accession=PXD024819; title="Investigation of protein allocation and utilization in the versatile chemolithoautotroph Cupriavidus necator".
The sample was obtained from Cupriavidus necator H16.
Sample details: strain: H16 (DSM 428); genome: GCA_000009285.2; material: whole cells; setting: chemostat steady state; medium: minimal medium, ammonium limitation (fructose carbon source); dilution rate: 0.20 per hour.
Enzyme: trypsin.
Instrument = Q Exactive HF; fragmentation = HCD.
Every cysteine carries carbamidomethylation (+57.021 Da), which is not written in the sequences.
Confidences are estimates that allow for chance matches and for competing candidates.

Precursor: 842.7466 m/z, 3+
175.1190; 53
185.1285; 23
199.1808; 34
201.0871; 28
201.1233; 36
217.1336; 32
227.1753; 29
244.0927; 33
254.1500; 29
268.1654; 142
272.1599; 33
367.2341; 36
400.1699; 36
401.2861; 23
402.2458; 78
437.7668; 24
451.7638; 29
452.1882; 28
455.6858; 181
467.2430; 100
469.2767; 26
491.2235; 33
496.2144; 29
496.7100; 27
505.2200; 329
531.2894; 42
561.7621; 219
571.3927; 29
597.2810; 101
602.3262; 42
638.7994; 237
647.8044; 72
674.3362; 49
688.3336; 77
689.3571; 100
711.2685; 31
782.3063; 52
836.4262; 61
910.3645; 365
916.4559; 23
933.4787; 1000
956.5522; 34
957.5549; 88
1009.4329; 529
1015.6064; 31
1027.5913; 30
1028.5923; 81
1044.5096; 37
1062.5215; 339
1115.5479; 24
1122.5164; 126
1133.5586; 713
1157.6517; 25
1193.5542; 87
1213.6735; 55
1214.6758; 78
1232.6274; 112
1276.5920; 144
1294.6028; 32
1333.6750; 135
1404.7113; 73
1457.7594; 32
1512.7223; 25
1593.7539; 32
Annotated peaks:
175.1190: y1 +R
402.2458: y4 +GGL
531.2894: y5 +E
602.3262: y6 +A
689.3571: y7 +S
836.4262: y8 +F
933.4787: y9 +P
467.2430: y9²⁺
1062.5215: y10 +E
1133.5586: y11 +A
1232.6274: y12 +V
1333.6750: y13 +T
1404.7113: y14 +A
244.0927: b3 +DGA
452.1882: b5 +AH
711.2685: b8 +SGD
782.3063: b9 +A
910.3645: b10 +Q
455.6858: b10²⁺
1009.4329: b11 +V
505.2200: b11²⁺
1122.5164: b12 +L
561.7621: b12²⁺
1193.5542: b13 +A
597.2810: b13²⁺
1294.6028: b14 +T
647.8044: b14²⁺
1593.7539: b17 +VAE
916.4559: y9-NH3
1044.5096: y10-H2O
1115.5479: y11-H2O
496.2144: b11-H2O²⁺
496.7100: b11-NH3²⁺
1276.5920: b14-H2O
638.7994: b14-H2O²⁺
688.3336: b15-H2O²⁺
185.1285: LA internal
201.0871: AE internal
201.1233: TV internal
254.1500: ATV-H2O internal
272.1599: ATV internal
Best candidate: DGAAHSGDAQVLATVAEPFSAEGGLR
How sure: almost certain, 99%
Molecular formula: C107H168N32O39 | Monoisotopic mass: 2525.2146 Da | Cleavages seen: 18 of 25 | Protein match: Phosphogluconate dehydratase (edd1, Q0KCF2) | Protein positions: 400-425 | Taxon: Cupriavidus necator | Observed mass: 2525.218 Da | Residues whose order the peaks leave open: D1-A3, A4-H5, S6-D8, G23-L25
Probable second peptide in the scan: LLDQGQAGDNVGLLLR [z=2] - b2 227.1753, y3 401.2861, y5 571.3927, y9 956.5522, y10 1027.5913